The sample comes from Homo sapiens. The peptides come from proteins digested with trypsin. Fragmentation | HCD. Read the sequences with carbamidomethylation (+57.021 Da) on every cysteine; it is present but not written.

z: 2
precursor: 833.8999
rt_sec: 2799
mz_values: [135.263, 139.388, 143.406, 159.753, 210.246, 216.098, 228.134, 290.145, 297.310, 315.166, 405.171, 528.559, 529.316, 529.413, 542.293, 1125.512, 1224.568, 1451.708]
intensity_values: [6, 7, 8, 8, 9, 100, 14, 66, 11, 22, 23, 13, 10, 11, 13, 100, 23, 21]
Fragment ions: y2 = 290.145; y3 = 405.171; y9 = 1125.512; y10 = 1224.568; y12 = 1451.708; b2 = 216.098; b3 = 315.166; b5 = 542.293; QV internal = 228.134
Candidates, best first:
1. SQVQVSLEDYIN(+0.98)DR, 90%
PTMs: deamidation on N12; Molecular formula: C70H111N19O28; Monoisotopic mass: 1665.7846 Da; From protein: Hepatocyte nuclear factor 4-alpha (HNF4A, P41235); Taxon: Homo sapiens; Precursor neutral mass: 1665.785 Da